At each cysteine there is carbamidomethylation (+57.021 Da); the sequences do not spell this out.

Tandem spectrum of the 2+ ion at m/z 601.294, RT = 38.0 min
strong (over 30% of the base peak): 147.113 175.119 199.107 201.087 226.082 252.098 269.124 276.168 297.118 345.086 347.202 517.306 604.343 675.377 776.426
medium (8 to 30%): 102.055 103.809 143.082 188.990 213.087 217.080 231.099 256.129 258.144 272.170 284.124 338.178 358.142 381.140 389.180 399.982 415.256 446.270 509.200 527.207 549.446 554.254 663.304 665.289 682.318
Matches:
  (-17.03)-QNAETASAVATR [high, 99%]
Molecular formula: C48H80N16O20
Calculated mass: 1200.5735 Da
Explained intensity: 71%
Organism: Homo sapiens
Neutral mass: 1200.573 Da
Stretches of unproven order: Q1-N2
Labelled peaks: 102.055 = imm. E, 175.119 = y1, 201.087 = int AE, 213.087 = int ET-H2O, 226.082 = b2, 231.099 = int ET, 258.144 = int SAV, 269.124 = a3, 276.168 = y2, 297.118 = b3, 347.202 = y3, 446.270 = y4, 509.200 = b5-H2O, 517.306 = y5, 527.207 = b5, 604.343 = y6, 675.377 = y7, 776.426 = y8

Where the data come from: The sample under study is from Homo sapiens. Sample details: run type: fraction series; material: post-mortem brain tissue; clinical group: dementia; fraction: ERLIC fraction 10. Cleavage enzyme: trypsin. Fragmented by HCD.